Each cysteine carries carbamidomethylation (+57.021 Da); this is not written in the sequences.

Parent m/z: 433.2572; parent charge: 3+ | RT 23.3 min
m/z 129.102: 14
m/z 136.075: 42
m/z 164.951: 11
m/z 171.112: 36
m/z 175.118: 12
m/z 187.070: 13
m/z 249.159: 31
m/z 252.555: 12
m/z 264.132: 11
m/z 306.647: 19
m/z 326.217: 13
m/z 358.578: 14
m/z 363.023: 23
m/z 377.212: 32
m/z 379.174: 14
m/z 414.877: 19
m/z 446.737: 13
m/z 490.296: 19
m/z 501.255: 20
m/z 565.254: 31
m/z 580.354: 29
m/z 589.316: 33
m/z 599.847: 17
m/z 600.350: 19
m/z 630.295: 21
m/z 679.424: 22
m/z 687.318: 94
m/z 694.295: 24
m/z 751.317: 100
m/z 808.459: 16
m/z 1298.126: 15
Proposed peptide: VLRPGGVELTTR (0.99)
Mods: none
Elemental formula: C56H100N18O17
Cleavages seen: 6 of 11
Protein: SAM-dependent methyltransferase (MSMEI_5167, I7GDW4)
Position in protein: 30-41
Organism: Mycolicibacterium smegmatis
Neutral mass: 1296.750 Da
Order not fixed by the main ion series: L2-G6
Assignments:
| m/z | ion |
|---|---|
| 175.12 | y(1) |
| 377.21 | y(3) |
| 490.30 | y(4) |
| 580.35 | b(6) |
| 599.85 | y(11)^2+ |
| 600.35 | y(11)^2+ isotope |
| 679.42 | b(7) |
| 808.46 | b(8) |

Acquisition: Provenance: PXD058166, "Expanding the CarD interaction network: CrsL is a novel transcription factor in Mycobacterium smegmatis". The biological source of the sample is Mycolicibacterium smegmatis. Sample conditions: material: cells; genotype: wild type (untagged); time: stationary phase (24 h); medium: Middlebrook 7H9 with 0.2% glycerol and 0.05% Tween 80; extract: anti-FLAG immunoprecipitation eluate. The peptides result from digestion with trypsin. Acquisition: HCD on Orbitrap Fusion Lumos.